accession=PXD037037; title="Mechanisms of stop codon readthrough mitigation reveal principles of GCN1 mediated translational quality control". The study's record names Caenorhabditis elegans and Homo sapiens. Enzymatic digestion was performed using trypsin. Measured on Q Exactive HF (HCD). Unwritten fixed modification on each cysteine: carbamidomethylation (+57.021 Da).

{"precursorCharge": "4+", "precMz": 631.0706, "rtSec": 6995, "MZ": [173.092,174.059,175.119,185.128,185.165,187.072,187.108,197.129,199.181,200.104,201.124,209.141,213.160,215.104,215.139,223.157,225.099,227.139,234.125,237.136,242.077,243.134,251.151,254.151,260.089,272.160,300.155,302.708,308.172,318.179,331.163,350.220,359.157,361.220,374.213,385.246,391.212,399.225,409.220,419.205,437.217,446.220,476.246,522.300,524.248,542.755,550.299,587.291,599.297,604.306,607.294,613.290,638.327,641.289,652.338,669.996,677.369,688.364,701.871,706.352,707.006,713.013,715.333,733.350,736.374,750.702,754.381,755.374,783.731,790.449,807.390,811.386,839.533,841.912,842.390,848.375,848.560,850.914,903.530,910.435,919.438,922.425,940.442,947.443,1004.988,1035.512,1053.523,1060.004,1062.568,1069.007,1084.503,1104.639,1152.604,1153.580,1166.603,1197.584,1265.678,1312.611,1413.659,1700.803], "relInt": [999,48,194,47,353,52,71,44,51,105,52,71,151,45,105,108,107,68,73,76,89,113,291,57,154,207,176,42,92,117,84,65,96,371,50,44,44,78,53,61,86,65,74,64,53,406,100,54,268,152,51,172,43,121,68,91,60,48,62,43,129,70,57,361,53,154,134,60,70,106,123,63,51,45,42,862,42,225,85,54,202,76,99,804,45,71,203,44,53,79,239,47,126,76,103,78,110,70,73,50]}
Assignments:
- y1, 175.12
- y3, 361.22
- y4, 476.25
- y5, 604.31
- y6, 733.35
- y7, 848.38
- y8, 947.44
- y9, 1084.50
- y9(2+), 542.76
- y10, 1197.58
- y10(2+), 599.30
- y11, 1312.61
- y12, 1413.66
- y14(2+), 807.39
- y15, 1700.80
- y15(2+), 850.91
- y16(2+), 919.44
- y16(3+), 613.29
- y18(3+), 670.00
- y19(2+), 1069.01
- y19(3+), 713.01
- y20(3+), 750.70
- y21(3+), 783.73
- b2, 173.09
- b3, 272.16
- b4, 385.25
- y6-H2O, 715.33
- y15-H2O(2+), 841.91
- y15-NH3(2+), 842.39
- y16-H2O(2+), 910.44
- y19-H2O(2+), 1060.00
- b3-H2O, 254.15
- internal VI-CO, 185.17
- internal EG, 187.07
- internal SV, 187.11
- internal LT-H2O, 197.13
- internal SL, 201.12
- internal HV-CO, 209.14
- internal VI, 213.16
- internal VD, 215.10
- internal LT, 215.14
- internal LH-CO, 223.16
- internal HS, 225.10
- internal HV, 237.14
- internal IE, 243.13
- internal LH, 251.15
- internal IEG, 300.16
- internal GLH, 308.17
- internal LHV, 350.22
- internal VIEG, 399.23
- internal EGLH, 437.22
Peptide call: TAVIEGLHSSLTDLHVDEQDSVR, probability 99%
Chemical formula: C106H173N31O40; Theoretical neutral mass: 2520.2456 Da; Cleavages seen: 18 of 22; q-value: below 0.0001; Organism: Caenorhabditis elegans; Measured neutral mass: 2520.253 Da; Residues whose order the peaks leave open: T1-A2, G6-L7, S10-L11, S21-V22